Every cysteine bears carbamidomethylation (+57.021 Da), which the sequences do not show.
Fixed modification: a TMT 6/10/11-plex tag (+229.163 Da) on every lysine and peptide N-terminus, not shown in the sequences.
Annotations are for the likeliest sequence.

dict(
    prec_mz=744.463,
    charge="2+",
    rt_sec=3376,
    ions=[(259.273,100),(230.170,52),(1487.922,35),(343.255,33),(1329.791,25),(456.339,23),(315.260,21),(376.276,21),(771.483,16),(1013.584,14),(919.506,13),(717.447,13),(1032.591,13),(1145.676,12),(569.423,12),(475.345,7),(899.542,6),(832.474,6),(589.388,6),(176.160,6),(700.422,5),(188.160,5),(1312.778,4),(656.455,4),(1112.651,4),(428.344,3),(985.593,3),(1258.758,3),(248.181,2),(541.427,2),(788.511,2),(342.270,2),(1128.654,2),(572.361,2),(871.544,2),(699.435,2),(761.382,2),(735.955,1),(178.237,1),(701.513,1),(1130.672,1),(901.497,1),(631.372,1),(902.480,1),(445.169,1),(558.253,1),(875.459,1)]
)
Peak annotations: 376.276 y1; 475.345 y2; 589.388 y3; 717.447 y4; 832.474 y5; 919.506 y6; 1032.591 y7; 1145.676 y8; 343.255 b1; 456.339 b2; 569.423 b3; 656.455 b4; 771.483 b5; 899.542 b6; 1013.584 b7; 1112.651 b8; 572.361 y3-NH3; 699.435 y4-H2O; 700.422 y4-NH3; 901.497 y6-H2O; 902.480 y6-NH3; 1128.654 y8-NH3; 315.260 a1; 428.344 a2; 541.427 a3; 871.544 a6; 985.593 a7; 735.955 parent-NH3(2+); 1487.922 parent; 445.169 internal SDQN; 230.170 whole tag
First choice: IILSDQNVK (confidence 99%)
Mods: only the fixed ones | Theoretical neutral mass: 1486.9125 Da | Explained intensity: 68% | Bonds covered: 8 of 8 | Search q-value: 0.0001 | From protein: Succinate--CoA ligase [ADP-forming] subunit beta (sucC, P80886) | Residues: 304-312 | Protein's organism: Bacillus subtilis | Observed mass: 1486.911 Da | Order not shown by the fragments: none

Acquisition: The sample was taken from Bacillus subtilis PY79. Sample conditions: strain: PY79; material: mature spores; extract: high pH reversed-phase peptide fraction; fraction: 5. Proteins were proteolysed with trypsin. Which instrument? Orbitrap Fusion.